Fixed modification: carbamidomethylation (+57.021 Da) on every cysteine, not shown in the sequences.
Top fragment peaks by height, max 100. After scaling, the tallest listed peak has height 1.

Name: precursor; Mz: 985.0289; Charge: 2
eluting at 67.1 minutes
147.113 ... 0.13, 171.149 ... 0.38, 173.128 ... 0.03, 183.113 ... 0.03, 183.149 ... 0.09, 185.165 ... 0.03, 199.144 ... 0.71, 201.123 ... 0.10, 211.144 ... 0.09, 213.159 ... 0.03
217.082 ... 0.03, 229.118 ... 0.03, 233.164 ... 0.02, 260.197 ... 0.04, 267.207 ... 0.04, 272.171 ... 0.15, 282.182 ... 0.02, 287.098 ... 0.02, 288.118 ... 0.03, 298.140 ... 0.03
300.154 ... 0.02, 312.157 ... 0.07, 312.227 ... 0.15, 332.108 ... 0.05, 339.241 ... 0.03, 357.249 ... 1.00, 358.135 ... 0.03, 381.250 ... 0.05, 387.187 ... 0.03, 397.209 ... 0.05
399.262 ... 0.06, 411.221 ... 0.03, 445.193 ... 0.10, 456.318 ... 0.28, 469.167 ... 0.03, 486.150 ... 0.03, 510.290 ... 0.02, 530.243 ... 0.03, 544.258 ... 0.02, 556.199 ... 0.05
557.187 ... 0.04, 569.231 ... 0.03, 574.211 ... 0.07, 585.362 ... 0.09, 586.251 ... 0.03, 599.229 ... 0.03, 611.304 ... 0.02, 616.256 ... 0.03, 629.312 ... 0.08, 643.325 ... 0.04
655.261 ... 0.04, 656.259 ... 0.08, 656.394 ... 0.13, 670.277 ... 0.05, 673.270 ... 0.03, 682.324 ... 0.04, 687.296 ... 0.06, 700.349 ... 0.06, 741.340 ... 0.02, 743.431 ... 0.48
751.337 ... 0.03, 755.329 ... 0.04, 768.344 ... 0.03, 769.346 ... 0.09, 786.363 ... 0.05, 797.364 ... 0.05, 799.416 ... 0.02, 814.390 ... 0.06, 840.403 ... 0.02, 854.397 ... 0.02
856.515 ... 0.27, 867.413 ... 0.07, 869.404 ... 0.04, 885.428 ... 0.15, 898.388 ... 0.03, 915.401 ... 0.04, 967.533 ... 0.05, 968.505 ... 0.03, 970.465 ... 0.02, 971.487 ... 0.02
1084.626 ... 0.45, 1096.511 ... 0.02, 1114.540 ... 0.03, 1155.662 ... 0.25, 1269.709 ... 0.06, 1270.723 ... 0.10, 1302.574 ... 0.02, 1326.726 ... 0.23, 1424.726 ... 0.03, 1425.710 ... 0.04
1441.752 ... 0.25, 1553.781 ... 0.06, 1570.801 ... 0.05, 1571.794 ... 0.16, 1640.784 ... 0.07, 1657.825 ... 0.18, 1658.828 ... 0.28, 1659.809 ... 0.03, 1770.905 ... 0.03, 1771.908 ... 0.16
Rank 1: VVLSEDGNAVEISAEVPIK (prob. 0.99)
Elemental formula: C86H145N21O31
Calculated monoisotopic mass: 1968.0415 Da
Precursor mass error: +0.9 ppm
Share of listed intensity explained: 76%
Bond coverage: 16 of 18
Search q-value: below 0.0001
Organism: Sordaria macrospora
Precursor neutral mass: 1968.043 Da
Residues the ladder does not order: V10-E11
What each peak is: y1 at 147.113 | a2 at 171.149 | LS-CO internal at 173.128 | LS-H2O internal at 183.113 | PI-CO internal at 183.149 | VL-CO internal at 185.165 | b2 at 199.144 | LS internal at 201.123 | PI internal at 211.144 | VL internal at 213.159 | SE internal at 217.082 | VE internal at 229.118 | y2 at 260.197 | DGN internal at 287.098 | SAE internal at 288.118 | AVE internal at 300.154 | b3 at 312.227 | SED internal at 332.108 | y3-H2O at 339.241 | y3 at 357.249 | DGNA internal at 358.135 | b4-H2O at 381.250 | SAEV internal at 387.187 | AEVP internal at 397.209 | b4 at 399.262 | LSED internal at 445.193 | y4 at 456.318 | b5-H2O at 510.290 | y5 at 585.362 | b6 at 643.325 | y6 at 656.394 | b7 at 700.349 | y7 at 743.431 | b8-NH3 at 797.364 | b8 at 814.390 | y8 at 856.515 | b9-H2O at 867.413 | b9 at 885.428 | y9-H2O at 967.533 | y10 at 1084.626 | b11-NH3 at 1096.511 | y11 at 1155.662 | y12 at 1269.709 | y13 at 1326.726 | y14-NH3 at 1424.726 | y14 at 1441.752 | y15-NH3 at 1553.781 | y15 at 1570.801 | y16-NH3 at 1640.784 | y16 at 1657.825 | y16 isotope at 1658.828 | y17 at 1770.905

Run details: Species sampled: Sordaria macrospora. Conditions of this sample: strain: R19027 (wild type); genotype: wild type; genome: PRJNA391581; material: mycelium; time: 7 days; medium: BMM liquid medium; method: trypsin digestion, pH 8. Cleavage enzyme: trypsin.